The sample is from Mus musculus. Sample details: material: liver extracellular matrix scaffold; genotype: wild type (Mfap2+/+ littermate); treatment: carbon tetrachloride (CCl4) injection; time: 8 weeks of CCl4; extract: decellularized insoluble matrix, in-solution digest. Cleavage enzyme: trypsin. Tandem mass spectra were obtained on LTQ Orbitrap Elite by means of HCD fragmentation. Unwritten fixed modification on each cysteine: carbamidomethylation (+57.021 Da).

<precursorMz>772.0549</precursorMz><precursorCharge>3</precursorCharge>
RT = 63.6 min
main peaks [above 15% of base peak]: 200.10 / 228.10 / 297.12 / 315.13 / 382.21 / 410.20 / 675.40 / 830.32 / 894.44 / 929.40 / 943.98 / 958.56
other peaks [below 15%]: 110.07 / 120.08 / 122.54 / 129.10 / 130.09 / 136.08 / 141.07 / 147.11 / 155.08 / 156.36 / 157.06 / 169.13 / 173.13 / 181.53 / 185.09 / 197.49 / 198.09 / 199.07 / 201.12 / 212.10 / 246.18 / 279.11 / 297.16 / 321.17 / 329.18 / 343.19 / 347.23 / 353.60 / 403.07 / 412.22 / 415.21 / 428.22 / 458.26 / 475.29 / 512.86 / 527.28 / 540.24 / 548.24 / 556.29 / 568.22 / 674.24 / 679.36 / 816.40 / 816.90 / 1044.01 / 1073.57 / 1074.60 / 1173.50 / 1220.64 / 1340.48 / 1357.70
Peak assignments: 147.11 [y1], 246.18 [y2], 347.23 [y3], 475.29 [y4], 675.40 [y6], 958.56 [y9], 1073.57 [y10], 1220.64 [y11], 1357.70 [y12], 679.36 [y12^2+], 816.40 [y14^2+], 894.44 [y16^2+], 943.98 [y17^2+], 157.06 [b2], 228.10 [b3], 315.13 [b4], 428.22 [b5], 527.28 [b6], 129.10 [y1-H2O], 130.09 [y1-NH3], 458.26 [y4-NH3], 297.12 [b4-H2O], 410.20 [b5-H2O], 200.10 [a3], 173.13 [int(SI-CO)], 185.09 [int(PS)], 201.12 [int(SI)], 329.18 [int(SLQ)], 110.07 [immonium H], 120.08 [immonium F], 816.90 [y14^2+ iso1]
Sequence: (+27.99)-AGASIVGVNCHFDPSVSLQTVK
Reliability: fairly high
Modifications: formylation on the N-terminus | Molecular formula: C100H160N28O33S | Calculated mass: 2313.1423 Da | Precursor error: +0.2 ppm | Matched intensity: 71% | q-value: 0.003 | Source protein: Betaine--homocysteine S-methyltransferase 1 (Bhmt, O35490) | Residues: 208-229 | Observed mass: 2313.143 Da